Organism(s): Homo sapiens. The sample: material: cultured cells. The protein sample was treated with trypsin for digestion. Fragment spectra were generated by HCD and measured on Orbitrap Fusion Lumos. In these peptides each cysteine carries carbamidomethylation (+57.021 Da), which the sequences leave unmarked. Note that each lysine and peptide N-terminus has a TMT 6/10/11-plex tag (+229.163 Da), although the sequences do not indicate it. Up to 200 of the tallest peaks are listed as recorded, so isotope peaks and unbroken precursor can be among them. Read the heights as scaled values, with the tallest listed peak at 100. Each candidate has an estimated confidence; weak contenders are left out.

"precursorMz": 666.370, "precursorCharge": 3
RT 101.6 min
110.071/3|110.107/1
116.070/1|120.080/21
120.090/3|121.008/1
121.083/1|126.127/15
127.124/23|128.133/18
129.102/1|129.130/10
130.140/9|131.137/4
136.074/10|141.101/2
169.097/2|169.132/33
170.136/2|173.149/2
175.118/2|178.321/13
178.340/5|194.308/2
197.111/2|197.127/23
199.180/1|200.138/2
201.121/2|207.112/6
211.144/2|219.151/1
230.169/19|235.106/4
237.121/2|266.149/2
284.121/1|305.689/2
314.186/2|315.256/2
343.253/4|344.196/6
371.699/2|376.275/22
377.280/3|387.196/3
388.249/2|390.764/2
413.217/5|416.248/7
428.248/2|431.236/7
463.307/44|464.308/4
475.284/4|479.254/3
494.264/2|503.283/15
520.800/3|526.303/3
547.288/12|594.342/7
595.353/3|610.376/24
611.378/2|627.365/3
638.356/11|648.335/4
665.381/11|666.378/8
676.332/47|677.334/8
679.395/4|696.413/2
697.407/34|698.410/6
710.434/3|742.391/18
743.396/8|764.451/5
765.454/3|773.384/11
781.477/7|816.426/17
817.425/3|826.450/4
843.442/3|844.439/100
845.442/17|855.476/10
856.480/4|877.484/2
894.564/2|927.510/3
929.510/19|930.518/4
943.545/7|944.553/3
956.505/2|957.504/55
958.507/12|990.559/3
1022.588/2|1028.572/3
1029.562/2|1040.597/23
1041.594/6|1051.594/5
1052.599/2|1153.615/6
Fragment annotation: 376.275 = y1 +K | 463.307 = y2 +S | 610.376 = y3 +F | 305.689 = y3(2+) | 697.407 = y4 +S | 943.545 = y6 +VF | 1040.597 = y7 +P | 520.800 = y7(2+) | 416.248 = b1 +W | 547.288 = b2 +M | 676.332 = b3 +E | 773.384 = b4 +P | 957.504 = b6 +AI | 1153.615 = b8 +PV | 679.395 = y4-H2O | 1022.588 = y7-H2O | 388.249 = a1 | 648.335 = a3 | 929.510 = a6 | 141.101 = internal PA-CO | 169.097 = internal PA | 169.132 = internal PV-CO | 197.127 = internal PV | 207.112 = internal FS-CO | 211.144 = internal IP | 235.106 = internal FS | 344.196 = internal PVF | 120.080 = Imm-F | 230.169 = whole tag | 126.127 = reporter | 127.124 = reporter | 128.133 = reporter | 129.130 = reporter | 130.140 = reporter | 131.137 = reporter | 121.083 = Imm-F M+1 | 170.136 = internal PV-CO M+1 | 377.280 = y1 M+1 | 464.308 = y2 M+1 | 611.378 = y3 M+1 | 677.334 = b3 M+1 | 698.410 = y4 M+1 | 930.518 = a6 M+1 | 944.553 = y6 M+1 | 958.507 = b6 M+1 | 1041.594 = y7 M+1
Putative IDs:
  WMEPAIPVFSFSK - 99%
Mods: only the fixed ones | Intensity explained: 60% | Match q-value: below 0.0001 | Protein match: Protein O-glucosyltransferase 1 (POGLUT1, Q8NBL1) | Neutral mass: 1996.088 Da